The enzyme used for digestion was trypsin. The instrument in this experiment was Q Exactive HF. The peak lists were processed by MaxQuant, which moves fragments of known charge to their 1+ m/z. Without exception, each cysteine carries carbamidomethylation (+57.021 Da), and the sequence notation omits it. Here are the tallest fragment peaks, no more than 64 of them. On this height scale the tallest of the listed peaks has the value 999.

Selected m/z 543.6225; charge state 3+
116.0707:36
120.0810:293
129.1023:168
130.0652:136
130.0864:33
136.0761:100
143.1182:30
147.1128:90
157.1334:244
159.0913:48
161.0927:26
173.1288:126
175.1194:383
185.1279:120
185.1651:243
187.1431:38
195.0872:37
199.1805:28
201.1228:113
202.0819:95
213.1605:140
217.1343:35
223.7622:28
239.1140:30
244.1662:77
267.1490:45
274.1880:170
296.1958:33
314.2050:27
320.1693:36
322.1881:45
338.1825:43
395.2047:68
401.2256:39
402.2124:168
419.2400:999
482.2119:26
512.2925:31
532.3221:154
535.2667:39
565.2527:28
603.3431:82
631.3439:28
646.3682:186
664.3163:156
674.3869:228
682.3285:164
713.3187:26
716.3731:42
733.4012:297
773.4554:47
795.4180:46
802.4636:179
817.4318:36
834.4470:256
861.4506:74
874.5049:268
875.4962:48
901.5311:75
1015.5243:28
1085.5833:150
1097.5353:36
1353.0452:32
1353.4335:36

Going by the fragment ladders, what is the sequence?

Precursor: m/z 543.6225; charge: 3+; neutral mass: 1627.846 Da.

Beginning at water plus a proton (19.018), read the y ions from the C-terminus:
y1 175.1194: +156.1016 = R
y2 322.1881: +147.0687 = F
y3 419.2400: +97.0519 = P
y4 532.3221: +113.0821 = L/I
y5 646.3682: +114.0461 = N
y6 733.4012: +87.0330 = S
y7 834.4470: +101.0458 = T
What is left from the last y ion to MH+: 794.41 = an open gap

b series, read from the N-terminus, starting from a proton (1.007):
b2 201.1228: +200.1155 = a gap (could be L/I + S, or T + V, in either order)
b3 338.1825: +137.0597 = H
b4 395.2047: +57.0222 = G
b6 682.3285: +287.1238 = a gap (could be M + R, or T + W, in either order)
b7 795.4180: +113.0895 = L/I
b 1097.5353: +302.1173 = an open gap

Together the steps give <gap 200.1155>HG<gap 287.1238>LTSNLPFR, with each open stretch written as its mass. L = Leu or Ile.

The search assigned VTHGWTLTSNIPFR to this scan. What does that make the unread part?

200.1155 = VT (calculated 200.116)
287.1238 = WT (calculated 287.127)
Whole peptide: calculated 1627.847 Da, measured 1627.846.

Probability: 0.99
Interpreted peaks: F immonium 120.0810; W immonium 159.0913; a2+ 173.1288; y1+ 175.1194; HG internal 195.0872; b2+ 201.1228; SN internal 202.0819; TH internal 239.1140; b3-H2O+ 320.1693; y2+ 322.1881; b3+ 338.1825; b4+ 395.2047; y3-NH3+ 402.2124; y3+ 419.2400; THGW internal 482.2119; y4+ 532.3221; y5+ 646.3682; b6-H2O+ 664.3163; b6+ 682.3285; y6-NH3+ 716.3731; y6+ 733.4012; b7+ 795.4180; y7-NH3+ 817.4318; y7+ 834.4470; b10+ 1097.5353